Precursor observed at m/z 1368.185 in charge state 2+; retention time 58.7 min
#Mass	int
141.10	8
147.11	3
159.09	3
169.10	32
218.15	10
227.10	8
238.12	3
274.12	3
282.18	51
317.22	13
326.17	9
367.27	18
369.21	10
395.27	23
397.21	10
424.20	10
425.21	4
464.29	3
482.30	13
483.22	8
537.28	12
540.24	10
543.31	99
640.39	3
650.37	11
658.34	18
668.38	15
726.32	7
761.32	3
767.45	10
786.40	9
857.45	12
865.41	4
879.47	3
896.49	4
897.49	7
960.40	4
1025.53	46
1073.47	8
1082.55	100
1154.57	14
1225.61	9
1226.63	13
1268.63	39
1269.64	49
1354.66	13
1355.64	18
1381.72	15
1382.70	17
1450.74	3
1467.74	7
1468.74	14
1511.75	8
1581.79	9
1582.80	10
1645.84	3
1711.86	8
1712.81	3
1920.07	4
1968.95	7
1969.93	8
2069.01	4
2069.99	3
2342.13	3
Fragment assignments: 147.11 = y1 +K; 218.15 = y2 +A; 317.22 = y3 +V; 543.31 = y5 +PE; 658.34 = y6 +D; 786.40 = y7 +Q; 857.45 = y8 +A; 1082.55 = y11 +GPA; 1268.63 = y12 +W; 1381.72 = y13 +L; 1581.79 = y15 +AE; 169.10 = b2 +PA; 282.18 = b3 +L; 395.27 = b4 +I; 482.30 = b5 +S; 668.38 = b6 +W; 767.45 = b7 +V; 896.49 = b8 +E; 1025.53 = b9 +E; 1154.57 = b10 +E; 1225.61 = b11 +A; 1354.66 = b12 +E; 1467.74 = b13 +L; 464.29 = b5-18; 650.37 = b6-18; 141.10 = a2; 367.27 = a4; 227.10 = internal-PE; 274.12 = internal-SW; 326.17 = internal-PEV; 397.21 = internal-PEVA; 483.22 = internal-PAAQD; 159.09 = imm. W; 1226.63 = b11 13C; 1269.64 = y12 13C; 1582.80 = y15 13C
Matches:
1) PALISWVEEEAELWGPAAQDPEVAK | 99%
Modifications: none
Molecular formula: C125H187N29O40
Calculated monoisotopic mass: 2734.3490 Da
Species: Homo sapiens

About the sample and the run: The biological material was derived from Homo sapiens. Protease used: trypsin. For these spectra the fragmentation method was HCD.